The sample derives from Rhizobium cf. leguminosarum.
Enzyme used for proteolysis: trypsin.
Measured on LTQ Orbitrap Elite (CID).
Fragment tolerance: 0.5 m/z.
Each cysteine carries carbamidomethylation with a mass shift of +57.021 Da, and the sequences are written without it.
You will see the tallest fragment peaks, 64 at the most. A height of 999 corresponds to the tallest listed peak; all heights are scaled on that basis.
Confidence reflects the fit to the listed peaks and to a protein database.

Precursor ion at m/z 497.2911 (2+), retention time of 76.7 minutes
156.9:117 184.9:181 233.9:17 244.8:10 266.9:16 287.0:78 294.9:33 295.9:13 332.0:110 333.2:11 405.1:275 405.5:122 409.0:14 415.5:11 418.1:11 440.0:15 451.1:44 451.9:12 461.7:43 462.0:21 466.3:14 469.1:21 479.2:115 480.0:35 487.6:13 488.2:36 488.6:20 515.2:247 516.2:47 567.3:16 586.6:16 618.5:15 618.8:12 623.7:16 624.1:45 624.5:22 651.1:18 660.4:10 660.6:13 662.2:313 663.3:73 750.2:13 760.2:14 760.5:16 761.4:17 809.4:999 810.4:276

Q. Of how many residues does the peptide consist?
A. 9 residues long.

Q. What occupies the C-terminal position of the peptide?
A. Lysine, symbol K.

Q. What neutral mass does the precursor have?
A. Using (m/z − 1.00728) × 2, the mass is 992.568 Da.

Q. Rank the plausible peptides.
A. ALFFPLASK [near certain, 99%]

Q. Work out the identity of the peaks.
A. 156.9 = a2, 184.9 = b2, 287.0 = y3-H2O, 332.0 = b3, 405.1 = y7 2+, 451.1 = a4, 461.7 = y8 2+, 479.2 = b4, 480.0 = b4 isotope, 488.2 = prec-H2O 2+, 515.2 = y5, 516.2 = y5 isotope, 662.2 = y6, 663.3 = y6 isotope, 809.4 = y7, 810.4 = y7 isotope

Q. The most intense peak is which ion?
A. m/z 809.4 is assigned as y7, that is, the last 7 residues (FFPLASK), charge 1+.

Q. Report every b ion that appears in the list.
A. b2, b3 and b4.

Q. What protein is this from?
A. Membrane protein insertase YidC (yidC, A0A444HPB4, Rhizobium leguminosarum), residues 390 to 398 (shared; other genes: 1).